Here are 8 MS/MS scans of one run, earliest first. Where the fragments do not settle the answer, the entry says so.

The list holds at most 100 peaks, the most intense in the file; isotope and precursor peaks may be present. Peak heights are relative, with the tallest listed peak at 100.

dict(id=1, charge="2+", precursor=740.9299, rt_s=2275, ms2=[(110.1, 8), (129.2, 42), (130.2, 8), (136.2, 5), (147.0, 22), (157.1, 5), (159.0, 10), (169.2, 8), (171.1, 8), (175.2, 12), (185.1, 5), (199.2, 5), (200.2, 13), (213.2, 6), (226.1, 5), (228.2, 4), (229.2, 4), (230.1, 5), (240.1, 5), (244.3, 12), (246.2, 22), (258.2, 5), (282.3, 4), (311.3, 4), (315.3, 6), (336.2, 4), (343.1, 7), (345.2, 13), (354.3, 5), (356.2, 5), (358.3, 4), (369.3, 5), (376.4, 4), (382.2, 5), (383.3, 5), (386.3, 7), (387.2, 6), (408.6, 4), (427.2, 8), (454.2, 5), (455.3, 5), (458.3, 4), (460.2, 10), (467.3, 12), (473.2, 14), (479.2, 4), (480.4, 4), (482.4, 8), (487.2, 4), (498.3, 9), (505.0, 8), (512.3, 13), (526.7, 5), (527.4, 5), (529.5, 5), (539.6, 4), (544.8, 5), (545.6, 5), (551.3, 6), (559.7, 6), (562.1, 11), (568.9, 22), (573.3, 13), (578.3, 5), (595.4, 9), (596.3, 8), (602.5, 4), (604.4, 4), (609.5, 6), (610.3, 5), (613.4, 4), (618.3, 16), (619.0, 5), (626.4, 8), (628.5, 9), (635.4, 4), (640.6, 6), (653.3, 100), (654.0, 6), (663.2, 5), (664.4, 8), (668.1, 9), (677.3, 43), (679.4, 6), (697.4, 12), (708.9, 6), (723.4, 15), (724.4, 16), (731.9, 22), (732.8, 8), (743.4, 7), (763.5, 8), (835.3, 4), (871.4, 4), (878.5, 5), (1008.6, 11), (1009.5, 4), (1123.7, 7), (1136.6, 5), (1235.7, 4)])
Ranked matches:
* SAAKN(deam)HKDVAIVVK: 99%
Modifications: deamidation on N5
Calculated mass: 1479.8409 Da
Intensity explained: 45%
Backbone bonds with an ion: 12 of 13
Residues the ladder does not order: H6-K7
Peak identities: 110.1 [imm(H)] | 129.2 [y1-18] | 147.0 [y1] | 159.0 [b2] | 230.1 [b3] | 246.2 [y2] | 345.2 [y3] | 358.3 [b4] | 427.2 [b8^2 or y8-18^2] | 458.3 [y4] | 473.2 [b5] | 505.0 [y9^2] | 512.3 [y5-17 or b10^2] | 529.5 [y5] | 568.9 [b11^2] | 618.3 [b12^2] | 626.4 [y11^2] | 628.5 [y6] | 653.3 [y12-18^2] | 668.1 [b13^2] | 697.4 [y13^2] | 731.9 [precursor-18^2] | 743.4 [y7] | 1008.6 [y9] | 1009.5 [y9 isotope] | 1123.7 [y10] | 1136.6 [b11] | 1235.7 [b12]

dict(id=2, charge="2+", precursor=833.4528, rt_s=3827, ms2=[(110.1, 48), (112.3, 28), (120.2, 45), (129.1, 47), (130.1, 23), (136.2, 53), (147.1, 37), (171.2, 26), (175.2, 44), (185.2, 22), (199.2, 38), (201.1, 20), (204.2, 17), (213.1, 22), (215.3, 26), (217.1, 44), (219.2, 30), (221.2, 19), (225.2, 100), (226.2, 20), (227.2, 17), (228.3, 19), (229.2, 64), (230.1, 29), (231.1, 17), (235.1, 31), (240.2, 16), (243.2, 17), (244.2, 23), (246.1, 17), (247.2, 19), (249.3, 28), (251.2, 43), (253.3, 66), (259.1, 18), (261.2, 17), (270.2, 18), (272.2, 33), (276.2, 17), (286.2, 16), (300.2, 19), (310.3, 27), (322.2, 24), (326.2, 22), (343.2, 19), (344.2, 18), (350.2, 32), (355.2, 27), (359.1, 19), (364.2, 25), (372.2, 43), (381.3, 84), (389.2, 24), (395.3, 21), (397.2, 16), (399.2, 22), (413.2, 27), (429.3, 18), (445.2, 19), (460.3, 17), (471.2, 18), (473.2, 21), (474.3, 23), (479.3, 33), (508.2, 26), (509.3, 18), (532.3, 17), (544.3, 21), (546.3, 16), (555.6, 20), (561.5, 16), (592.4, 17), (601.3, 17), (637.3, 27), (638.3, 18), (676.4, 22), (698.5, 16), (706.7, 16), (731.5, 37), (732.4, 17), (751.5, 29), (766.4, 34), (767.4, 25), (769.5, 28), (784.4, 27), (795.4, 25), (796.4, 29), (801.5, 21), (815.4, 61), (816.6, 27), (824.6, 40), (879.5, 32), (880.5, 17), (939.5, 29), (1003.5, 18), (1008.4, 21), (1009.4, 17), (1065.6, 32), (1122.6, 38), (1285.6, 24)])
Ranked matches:
* (+26)-LLQYGPALSSHTPAGK: 85%
Modifications: an acetaldehyde adduct on the N-terminus
Calculated mass: 1664.8886 Da
Intensity explained: 31%
Backbone bonds with an ion: 11 of 15
Residues the ladder does not order: L1-L2, S9-H11, P13-A14
Peak identities: 110.1 [imm(H)] | 129.1 [y1-18] | 136.2 [imm(Y)] | 147.1 [y1] | 204.2 [y2] | 225.2 [a2] | 235.1 [b2-18] | 253.3 [b2] | 355.2 [y4-17] | 364.2 [b3-17] | 372.2 [y4] | 381.3 [b3] | 473.2 [y5] | 544.3 [b4] | 592.4 [y6-18] | 601.3 [b5] | 698.5 [b6] | 769.5 [b7] | 784.4 [y8] | 824.6 [precursor-18^2] | 1065.6 [y11] | 1122.6 [y12] | 1285.6 [y13]

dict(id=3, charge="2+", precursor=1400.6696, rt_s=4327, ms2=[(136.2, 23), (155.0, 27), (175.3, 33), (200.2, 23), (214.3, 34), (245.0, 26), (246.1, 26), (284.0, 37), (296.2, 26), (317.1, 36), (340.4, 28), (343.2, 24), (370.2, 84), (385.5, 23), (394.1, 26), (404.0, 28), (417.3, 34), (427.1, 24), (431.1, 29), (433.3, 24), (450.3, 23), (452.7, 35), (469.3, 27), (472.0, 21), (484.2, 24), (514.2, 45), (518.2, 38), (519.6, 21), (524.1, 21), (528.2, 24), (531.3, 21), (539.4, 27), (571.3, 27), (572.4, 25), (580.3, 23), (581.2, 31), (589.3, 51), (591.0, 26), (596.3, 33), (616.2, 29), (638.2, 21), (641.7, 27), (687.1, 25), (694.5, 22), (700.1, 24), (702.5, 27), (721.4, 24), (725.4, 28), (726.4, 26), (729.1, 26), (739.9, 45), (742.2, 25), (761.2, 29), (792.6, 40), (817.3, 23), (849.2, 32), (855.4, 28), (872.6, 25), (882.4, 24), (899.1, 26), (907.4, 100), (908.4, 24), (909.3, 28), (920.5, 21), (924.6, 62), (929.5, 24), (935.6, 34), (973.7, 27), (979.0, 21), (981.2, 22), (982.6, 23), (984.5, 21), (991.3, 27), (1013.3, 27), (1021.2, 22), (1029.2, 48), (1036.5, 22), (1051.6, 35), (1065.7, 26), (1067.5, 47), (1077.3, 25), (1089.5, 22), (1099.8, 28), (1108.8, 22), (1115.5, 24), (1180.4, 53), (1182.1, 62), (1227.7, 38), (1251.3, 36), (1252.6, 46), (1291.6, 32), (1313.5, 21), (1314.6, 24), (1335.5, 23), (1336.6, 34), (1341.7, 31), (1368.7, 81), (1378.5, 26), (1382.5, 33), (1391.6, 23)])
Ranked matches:
* AGGLAVDDAHC(cam)LAGLSPEEM(ox)TVAAEAAR with an M+2 precursor: 70%
Peak identities: 175.3 [y1] | 246.1 [y2] | 317.1 [y3] | 370.2 [b5] | 469.3 [b6] | 571.3 [y6-17] | 907.4 [b10] | 908.4 [b10 isotope] | 935.6 [y9] | 1067.5 [b11] | 1180.4 [b12]

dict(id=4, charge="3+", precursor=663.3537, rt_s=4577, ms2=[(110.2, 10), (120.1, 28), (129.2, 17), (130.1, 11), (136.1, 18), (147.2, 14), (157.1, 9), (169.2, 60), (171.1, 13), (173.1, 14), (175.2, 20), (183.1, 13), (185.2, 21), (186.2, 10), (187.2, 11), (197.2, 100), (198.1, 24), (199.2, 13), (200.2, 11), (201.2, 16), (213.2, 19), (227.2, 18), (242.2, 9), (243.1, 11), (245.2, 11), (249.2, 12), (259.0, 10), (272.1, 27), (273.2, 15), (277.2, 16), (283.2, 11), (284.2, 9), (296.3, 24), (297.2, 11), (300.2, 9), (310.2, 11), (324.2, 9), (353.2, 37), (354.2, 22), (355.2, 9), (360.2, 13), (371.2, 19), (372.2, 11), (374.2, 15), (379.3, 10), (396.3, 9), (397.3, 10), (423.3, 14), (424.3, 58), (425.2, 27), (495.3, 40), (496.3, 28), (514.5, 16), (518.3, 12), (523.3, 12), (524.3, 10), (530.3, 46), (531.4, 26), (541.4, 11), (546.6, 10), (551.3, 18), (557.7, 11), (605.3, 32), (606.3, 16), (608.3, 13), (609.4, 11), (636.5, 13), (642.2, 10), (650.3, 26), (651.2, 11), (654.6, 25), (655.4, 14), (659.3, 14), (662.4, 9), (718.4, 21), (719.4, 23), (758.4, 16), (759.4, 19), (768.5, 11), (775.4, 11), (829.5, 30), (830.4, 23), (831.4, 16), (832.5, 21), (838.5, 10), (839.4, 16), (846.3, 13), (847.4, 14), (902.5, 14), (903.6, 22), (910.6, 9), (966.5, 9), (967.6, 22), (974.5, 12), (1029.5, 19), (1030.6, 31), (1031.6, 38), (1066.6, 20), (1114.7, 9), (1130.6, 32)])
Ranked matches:
* M(ox)EFPEPVISIAVEPK(cam)TK: 70%
Peak identities: 120.1 [imm(F)] | 129.2 [y1-18] | 147.2 [y1] | 249.2 [a2] | 277.2 [b2] | 396.3 [a3] | 424.3 [b3] | 530.3 [y4] | 650.3 [b5] | 651.2 [b5 isotope] | 659.3 [y5] | 758.4 [y6] | 829.5 [y7] | 846.3 [b7] | 1029.5 [y9]

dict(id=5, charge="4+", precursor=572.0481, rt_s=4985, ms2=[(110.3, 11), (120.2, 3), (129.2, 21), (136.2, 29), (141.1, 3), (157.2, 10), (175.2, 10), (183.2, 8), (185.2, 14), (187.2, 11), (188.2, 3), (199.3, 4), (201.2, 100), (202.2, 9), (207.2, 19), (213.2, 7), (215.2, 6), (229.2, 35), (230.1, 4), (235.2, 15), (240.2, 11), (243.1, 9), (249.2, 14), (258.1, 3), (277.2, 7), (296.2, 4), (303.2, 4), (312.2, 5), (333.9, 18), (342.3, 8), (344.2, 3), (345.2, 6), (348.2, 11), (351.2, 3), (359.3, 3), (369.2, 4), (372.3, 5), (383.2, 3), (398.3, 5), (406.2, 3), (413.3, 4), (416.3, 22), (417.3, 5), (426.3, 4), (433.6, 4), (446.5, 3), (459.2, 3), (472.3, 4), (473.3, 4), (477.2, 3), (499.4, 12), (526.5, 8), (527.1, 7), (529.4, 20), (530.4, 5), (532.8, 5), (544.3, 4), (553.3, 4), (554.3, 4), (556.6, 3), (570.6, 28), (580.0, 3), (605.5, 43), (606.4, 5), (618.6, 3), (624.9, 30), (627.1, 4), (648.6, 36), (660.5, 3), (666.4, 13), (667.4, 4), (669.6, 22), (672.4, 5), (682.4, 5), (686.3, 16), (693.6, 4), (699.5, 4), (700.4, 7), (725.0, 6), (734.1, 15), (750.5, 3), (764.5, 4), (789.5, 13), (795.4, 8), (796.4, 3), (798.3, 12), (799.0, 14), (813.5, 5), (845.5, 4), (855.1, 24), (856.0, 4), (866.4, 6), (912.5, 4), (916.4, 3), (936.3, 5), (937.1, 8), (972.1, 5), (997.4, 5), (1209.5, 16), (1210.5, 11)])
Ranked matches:
* DLIAYLEEKPDMAEHLAAVR with an M+1 precursor: 99%
Modifications: none
Calculated mass: 2283.1569 Da
Intensity explained: 54%
Backbone bonds with an ion: 15 of 19
Residues the ladder does not order: D1-L2, P10-D11, A13-E14, A18-V19
Peak identities: 136.2 [imm(Y)] | 175.2 [y1] | 201.2 [a2] | 207.2 [b4^2] | 229.2 [b2] | 333.9 [y6^2] | 342.3 [b3] | 345.2 [y3] | 413.3 [b4] | 416.3 [y4] | 417.3 [y4 isotope] | 499.4 [y9^2] | 529.4 [y5] | 530.4 [y5 isotope] | 605.5 [y11^2] | 624.9 [y16^3] | 648.6 [y17^3] | 666.4 [y6] | 667.4 [y6 isotope] | 669.6 [y12^2] | 686.3 [y18^3] | 734.1 [y13^2] | 789.5 [y14-18^2] | 798.3 [y14^2] | 855.1 [y15^2] | 866.4 [y8] | 972.1 [y17^2]

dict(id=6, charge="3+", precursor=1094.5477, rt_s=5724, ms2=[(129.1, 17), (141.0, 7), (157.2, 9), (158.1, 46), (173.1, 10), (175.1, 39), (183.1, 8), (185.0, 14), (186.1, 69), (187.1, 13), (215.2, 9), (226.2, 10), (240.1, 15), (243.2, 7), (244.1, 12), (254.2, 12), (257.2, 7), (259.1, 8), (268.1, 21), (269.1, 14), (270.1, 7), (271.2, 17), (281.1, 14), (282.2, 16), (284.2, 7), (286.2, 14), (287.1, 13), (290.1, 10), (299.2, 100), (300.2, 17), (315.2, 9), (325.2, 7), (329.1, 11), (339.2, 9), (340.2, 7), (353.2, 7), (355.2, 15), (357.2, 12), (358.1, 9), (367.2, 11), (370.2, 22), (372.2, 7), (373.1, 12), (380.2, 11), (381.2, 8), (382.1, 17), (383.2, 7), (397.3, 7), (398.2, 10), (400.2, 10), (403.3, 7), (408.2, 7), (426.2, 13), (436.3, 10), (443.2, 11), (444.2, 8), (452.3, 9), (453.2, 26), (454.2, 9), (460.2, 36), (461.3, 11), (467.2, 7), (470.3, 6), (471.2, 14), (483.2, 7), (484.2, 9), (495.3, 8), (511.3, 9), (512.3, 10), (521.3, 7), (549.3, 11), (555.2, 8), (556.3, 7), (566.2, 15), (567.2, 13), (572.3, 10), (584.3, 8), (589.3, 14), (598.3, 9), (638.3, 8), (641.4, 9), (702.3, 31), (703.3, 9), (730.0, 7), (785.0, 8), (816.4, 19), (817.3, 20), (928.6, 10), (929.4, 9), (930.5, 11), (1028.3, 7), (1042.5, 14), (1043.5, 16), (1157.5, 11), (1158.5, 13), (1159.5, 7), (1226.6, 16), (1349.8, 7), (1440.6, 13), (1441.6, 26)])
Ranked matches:
* NALATLAQDQEASLGDNKPADDLLN(deam)LEGLDR: 45%
* NALATLAQDQEASLGDN(deam)KPADDLLNLEGLDR: 40%
Peak identities for the leading candidate: 158.1 [a2] | 175.1 [y1] | 186.1 [b2] | 271.2 [a3] | 281.1 [b3-18] | 282.2 [b3-17] | 290.1 [y2] | 299.2 [b3] | 353.2 [b4-17] | 370.2 [b4] | 403.3 [y3] | 453.2 [b5-18] | 460.2 [y4] | 461.3 [y4 isotope] | 471.2 [b5] | 572.3 [y5-17] | 584.3 [b6] | 589.3 [y5] | 638.3 [b7-17] | 702.3 [y6] | 703.3 [y6 isotope] | 817.3 [y7] | 928.6 [y17^2] | 930.5 [y8] | 1043.5 [y9] | 1158.5 [y10] | 1159.5 [y10 isotope] | 1226.6 [b12] | 1349.8 [y25^2] | 1441.6 [y13]

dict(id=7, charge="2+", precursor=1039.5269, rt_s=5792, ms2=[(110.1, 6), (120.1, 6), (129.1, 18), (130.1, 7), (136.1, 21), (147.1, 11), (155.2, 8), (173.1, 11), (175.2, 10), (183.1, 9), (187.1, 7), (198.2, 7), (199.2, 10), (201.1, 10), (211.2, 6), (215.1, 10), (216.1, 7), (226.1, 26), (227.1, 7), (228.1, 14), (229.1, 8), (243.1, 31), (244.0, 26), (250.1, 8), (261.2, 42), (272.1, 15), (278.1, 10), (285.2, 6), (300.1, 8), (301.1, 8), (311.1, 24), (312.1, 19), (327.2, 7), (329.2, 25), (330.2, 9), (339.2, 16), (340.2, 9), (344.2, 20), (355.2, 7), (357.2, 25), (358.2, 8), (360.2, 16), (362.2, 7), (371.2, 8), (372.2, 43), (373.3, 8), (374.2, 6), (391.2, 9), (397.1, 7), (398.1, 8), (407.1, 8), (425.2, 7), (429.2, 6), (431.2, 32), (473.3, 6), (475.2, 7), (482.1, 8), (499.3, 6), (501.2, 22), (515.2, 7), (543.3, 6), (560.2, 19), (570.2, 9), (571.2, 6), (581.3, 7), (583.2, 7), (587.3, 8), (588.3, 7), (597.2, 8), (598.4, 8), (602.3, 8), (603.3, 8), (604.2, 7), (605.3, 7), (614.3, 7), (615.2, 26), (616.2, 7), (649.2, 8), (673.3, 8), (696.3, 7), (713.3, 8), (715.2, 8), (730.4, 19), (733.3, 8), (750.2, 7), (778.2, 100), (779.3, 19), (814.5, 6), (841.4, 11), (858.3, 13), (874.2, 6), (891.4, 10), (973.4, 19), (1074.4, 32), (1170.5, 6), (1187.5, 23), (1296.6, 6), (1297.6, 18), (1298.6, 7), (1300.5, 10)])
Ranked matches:
* (pyro)-EFLENYLLTDQGLEAVNK: 75%
Peak identities: 120.1 [imm(F)] | 129.1 [y1-18] | 136.1 [imm(Y)] | 147.1 [y1] | 243.1 [y2-18] | 261.2 [y2] | 344.2 [a3] | 360.2 [y3] | 372.2 [b3] | 373.3 [b3 isotope] | 431.2 [y4] | 473.3 [a4] | 501.2 [b4] | 543.3 [y5-17] | 560.2 [y5] | 587.3 [a5] | 597.2 [b5-18] | 615.2 [b5] | 616.2 [b5 isotope] | 673.3 [y6] | 713.3 [y7-17] | 730.4 [y7] | 750.2 [a6] | 778.2 [b6] | 779.3 [b6 isotope] | 841.4 [y8-17] | 858.3 [y8] | 891.4 [b7] | 973.4 [y9] | 1074.4 [y10] | 1170.5 [y11-17] | 1187.5 [y11] | 1300.5 [y12]

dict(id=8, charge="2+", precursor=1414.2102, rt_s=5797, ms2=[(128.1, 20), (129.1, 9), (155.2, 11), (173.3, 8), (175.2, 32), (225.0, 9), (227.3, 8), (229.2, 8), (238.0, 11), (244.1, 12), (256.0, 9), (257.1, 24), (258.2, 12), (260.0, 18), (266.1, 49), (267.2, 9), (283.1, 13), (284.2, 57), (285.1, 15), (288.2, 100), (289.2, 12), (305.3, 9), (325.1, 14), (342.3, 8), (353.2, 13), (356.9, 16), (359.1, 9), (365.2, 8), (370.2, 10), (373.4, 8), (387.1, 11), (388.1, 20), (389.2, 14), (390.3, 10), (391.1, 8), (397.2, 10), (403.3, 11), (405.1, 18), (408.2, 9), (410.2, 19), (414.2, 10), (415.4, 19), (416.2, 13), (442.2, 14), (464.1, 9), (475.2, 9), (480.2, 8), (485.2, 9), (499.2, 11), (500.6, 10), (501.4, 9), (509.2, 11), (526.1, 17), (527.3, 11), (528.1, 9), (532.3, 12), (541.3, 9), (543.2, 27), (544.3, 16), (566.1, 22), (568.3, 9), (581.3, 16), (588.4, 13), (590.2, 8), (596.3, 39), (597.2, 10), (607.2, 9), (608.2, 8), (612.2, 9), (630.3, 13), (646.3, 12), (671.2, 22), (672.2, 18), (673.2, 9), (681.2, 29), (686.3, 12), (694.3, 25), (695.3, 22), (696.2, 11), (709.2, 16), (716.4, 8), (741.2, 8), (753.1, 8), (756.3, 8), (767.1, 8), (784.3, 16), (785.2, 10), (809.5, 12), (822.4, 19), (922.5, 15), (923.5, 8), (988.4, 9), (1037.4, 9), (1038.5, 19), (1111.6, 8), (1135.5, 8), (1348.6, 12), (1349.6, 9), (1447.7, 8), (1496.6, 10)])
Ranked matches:
* (ac)-LQMQQLQQNNIVYFDLDKYDIR: 90%
Modifications: acetylation on the N-terminus
Calculated mass: 2826.4011 Da
Intensity explained: 34%
Backbone bonds with an ion: 12 of 21
Residues the ladder does not order: L1-Q2, M3-Q4, Q7-F14
Peak identities: 128.1 [a1] | 175.2 [y1] | 256.0 [a2] | 266.1 [b2-18] | 284.2 [b2] | 288.2 [y2] | 387.1 [a3] | 397.2 [b3-18] | 403.3 [y3] | 526.1 [b4-17] | 543.2 [b4] | 566.1 [y4] | 671.2 [b5] | 694.3 [y5] | 756.3 [a6] | 784.3 [b6] | 785.2 [b6 isotope] | 809.5 [y6] | 922.5 [y7] | 923.5 [y7 isotope] | 1037.4 [y8]

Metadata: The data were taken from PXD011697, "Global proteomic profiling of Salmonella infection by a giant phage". Taxon: Salmonella phage SPN3US. Recorded for this sample: material: cells; medium: M9CA medium with glucose. Proteins were digested with trypsin. Tandem mass spectra were obtained on Orbitrap Fusion Lumos. MS2 resolution: low (0.5 m/z tolerance).